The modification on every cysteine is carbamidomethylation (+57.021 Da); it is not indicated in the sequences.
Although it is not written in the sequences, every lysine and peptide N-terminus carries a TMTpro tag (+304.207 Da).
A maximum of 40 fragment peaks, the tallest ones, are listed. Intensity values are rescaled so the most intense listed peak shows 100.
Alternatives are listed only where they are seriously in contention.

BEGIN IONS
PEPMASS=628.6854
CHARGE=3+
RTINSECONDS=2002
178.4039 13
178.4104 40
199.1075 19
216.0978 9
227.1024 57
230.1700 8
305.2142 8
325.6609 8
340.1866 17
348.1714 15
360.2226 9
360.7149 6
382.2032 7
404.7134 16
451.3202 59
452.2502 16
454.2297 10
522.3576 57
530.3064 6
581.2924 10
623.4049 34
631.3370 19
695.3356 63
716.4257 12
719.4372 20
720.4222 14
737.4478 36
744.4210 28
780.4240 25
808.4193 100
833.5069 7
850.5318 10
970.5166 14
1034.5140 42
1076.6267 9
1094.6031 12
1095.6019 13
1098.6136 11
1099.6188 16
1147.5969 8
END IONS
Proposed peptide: M[Oxidation]ENLPEINTAK
Chance of being right: 99%
PTMs: oxidation on M1; Formula: C69[13C]14H140N16[15N]4O26S; Theoretical neutral mass: 1883.0319 Da; Precursor error: +1.3 ppm; Cleavages seen: 9 of 10; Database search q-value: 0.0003; Protein match: Disks large-associated protein 5 (DLGAP5, Q15398); Location: 290-300; Protein's organism: Homo sapiens; Neutral mass: 1883.034 Da; Residues the ladder does not order: P5-E6
Explained peaks: 451.3202 y1, 522.3576 y2, 623.4049 y3, 737.4478 y4, 850.5318 y5, 1076.6267 y7, 452.2502 b1, 581.2924 b2, 695.3356 b3, 808.4193 b4, 1034.5140 b6, 1147.5969 b7, 719.4372 y4-H2O, 720.4222 y4-NH3, 360.2226 y4-H2O++, 360.7149 y4-NH3++, 833.5069 y5-NH3, 530.3064 y7-NH3++, 631.3370 b3-CH4SO, 744.4210 b4-CH4SO, 970.5166 b6-CH4SO, 780.4240 a4, 199.1075 int. PE-CO, 216.0978 int. NT, 227.1024 int. PE, 340.1866 int. LPE, 454.2297 int. ENLP, 305.2142 cleaved tag

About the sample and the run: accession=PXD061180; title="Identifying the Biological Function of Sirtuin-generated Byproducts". The sample originates from Homo sapiens. Sample details: strain: HCT116; material: cell lysate; extract: soluble fraction after 48-58 °C heat gradient; multiplexed treatments: water control, O-acetyl-ADP-ribose, ADP-ribose, nicotinamide, NAD, AMP (1 mM each). The enzyme used for digestion was trypsin. Setup: Orbitrap Fusion Lumos, HCD.